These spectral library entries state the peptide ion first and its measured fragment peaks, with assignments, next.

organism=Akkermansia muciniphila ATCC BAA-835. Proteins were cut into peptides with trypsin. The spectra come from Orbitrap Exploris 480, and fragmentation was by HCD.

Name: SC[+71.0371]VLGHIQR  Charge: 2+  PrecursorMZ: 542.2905
105.066	8	?
110.071	24	immonium H
115.050	5	?
129.102	8	?
141.102	6	?
175.119	11	y1
217.064	4	?
234.091	33	a2
244.165	6	?
246.127	4	internal C[+71.0371]V-CO
256.129	48	?
262.086	40	b2
274.122	3	internal C[+71.0371]V
277.165	4	y4²⁺
303.177	8	y2
305.675	5	y5²⁺
329.192	4	?
361.154	18	b3
362.217	9	y6²⁺
411.752	9	y7²⁺
416.261	10	y3
419.730	4	?
490.263	3	y8-NH3²⁺
498.773	10	y8²⁺
533.282	4	prec-H2O²⁺
553.321	17	y4
593.315	4	y5-NH3
610.342	89	y5
640.327	4	a6
668.320	4	b6
706.398	5	y6-NH3
723.426	100	y6
741.397	5	?
742.397	6	?
781.401	3	b7
805.470	4	y7-NH3
807.091	3	?
822.495	64	y7
838.448	5	?
969.524	6	?
Est. probability: 0.90